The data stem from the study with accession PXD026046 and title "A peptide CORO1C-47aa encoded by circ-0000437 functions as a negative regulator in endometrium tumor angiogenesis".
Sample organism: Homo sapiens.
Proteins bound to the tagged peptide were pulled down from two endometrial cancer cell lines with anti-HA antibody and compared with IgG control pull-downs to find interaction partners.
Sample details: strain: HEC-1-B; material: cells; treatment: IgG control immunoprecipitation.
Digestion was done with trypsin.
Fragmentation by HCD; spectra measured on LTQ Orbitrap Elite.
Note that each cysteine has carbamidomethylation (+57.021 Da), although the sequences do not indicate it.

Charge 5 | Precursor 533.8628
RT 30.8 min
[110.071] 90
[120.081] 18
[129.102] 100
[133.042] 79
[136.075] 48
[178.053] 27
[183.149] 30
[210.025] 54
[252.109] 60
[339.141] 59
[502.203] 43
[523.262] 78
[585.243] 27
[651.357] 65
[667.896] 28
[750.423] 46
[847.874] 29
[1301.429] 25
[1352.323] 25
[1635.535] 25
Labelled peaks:
| m/z | ion |
|---|---|
| 523.262 | y_4 |
| 651.357 | y_5 |
| 750.423 | y_6 |
| 252.109 | b_2 |
| 339.141 | b_3 |
| 502.203 | b_4 |
| 585.243 | b_5-18 |
| 110.071 | imm H |
| 120.081 | imm F |
| 133.042 | imm C(cam) |
| 136.075 | imm Y |
Assignment: HNSYTCEATHKTSTSPIVKSFNR
Conf.: 90%
Chemical formula: C113H177N35O38S
Monoisotopic mass: 2664.2714 Da
Error: +2.3 ppm
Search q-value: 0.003
Residues the ladder does not order: H1-N2, T5-I17, S20-R23